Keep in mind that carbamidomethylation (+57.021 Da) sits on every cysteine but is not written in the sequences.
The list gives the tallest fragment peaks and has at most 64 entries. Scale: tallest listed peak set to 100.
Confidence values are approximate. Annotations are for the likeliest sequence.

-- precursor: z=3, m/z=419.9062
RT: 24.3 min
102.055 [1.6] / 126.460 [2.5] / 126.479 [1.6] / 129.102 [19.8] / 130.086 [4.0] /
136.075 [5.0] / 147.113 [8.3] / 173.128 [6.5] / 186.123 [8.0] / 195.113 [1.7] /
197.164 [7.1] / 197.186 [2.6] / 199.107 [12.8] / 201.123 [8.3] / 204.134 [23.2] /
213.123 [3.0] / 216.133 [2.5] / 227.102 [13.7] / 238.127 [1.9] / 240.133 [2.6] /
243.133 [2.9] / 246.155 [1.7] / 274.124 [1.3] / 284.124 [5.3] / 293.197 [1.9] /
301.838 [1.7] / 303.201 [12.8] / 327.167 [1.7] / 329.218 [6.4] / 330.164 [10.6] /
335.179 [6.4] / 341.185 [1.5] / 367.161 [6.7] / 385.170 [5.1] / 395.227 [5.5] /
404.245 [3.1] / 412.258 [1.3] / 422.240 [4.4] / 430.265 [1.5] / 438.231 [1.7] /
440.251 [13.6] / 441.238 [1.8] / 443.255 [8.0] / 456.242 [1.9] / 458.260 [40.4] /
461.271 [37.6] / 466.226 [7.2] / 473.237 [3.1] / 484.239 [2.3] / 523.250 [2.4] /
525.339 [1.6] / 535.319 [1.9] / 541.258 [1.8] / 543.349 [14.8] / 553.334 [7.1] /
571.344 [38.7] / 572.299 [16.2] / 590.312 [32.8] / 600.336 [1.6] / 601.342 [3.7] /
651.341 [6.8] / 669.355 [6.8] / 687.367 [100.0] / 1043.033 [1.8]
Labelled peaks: imm(E) at 102.055, y(1)-H2O at 129.102, y(1)-NH3 at 130.086, y(1) at 147.113, SL-CO internal at 173.128, y(2)-H2O at 186.123, b(2)-NH3 at 199.107, SL internal at 201.123, y(2) at 204.134, b(2) at 216.133, PE internal at 227.102, LE internal at 243.133, PEG internal at 284.124, y(3) at 303.201, b(3) at 329.218, SLE internal at 330.164, y(7)-H2O^2+ at 335.179, PEGT internal at 385.170, y(4) at 404.245, a(4) at 430.265, b(4)-H2O at 440.251, b(4)-NH3 at 441.238, y(5)-H2O at 443.255, y(9)-H2O^2+ at 456.242, b(4) at 458.260, y(5) at 461.271, PEGTV internal at 484.239, PEGTVG internal at 541.258, a(5) at 543.349, b(5)-H2O at 553.334, b(5) at 571.344, y(6)-H2O at 572.299, y(6) at 590.312, y(7)-H2O at 669.355, y(7) at 687.367
Proposed peptide: KSLEIPEGTVGK
Est. probability: 99%
Formula: C55H96N14O19
Precursor mass error: -0.7 ppm
Share of listed intensity explained: 85%
Backbone bonds with an ion: 10 of 11
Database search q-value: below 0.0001
Precursor neutral mass: 1256.697 Da

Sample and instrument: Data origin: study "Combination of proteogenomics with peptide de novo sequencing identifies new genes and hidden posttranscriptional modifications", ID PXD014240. Sample from Sordaria macrospora. Sample conditions: strain: R19027 (wild type); genotype: wild type; genome: PRJNA391581; material: mycelium; time: 7 days; medium: BMM liquid medium; method: trypsin digestion, pH 8. Proteins were digested with trypsin.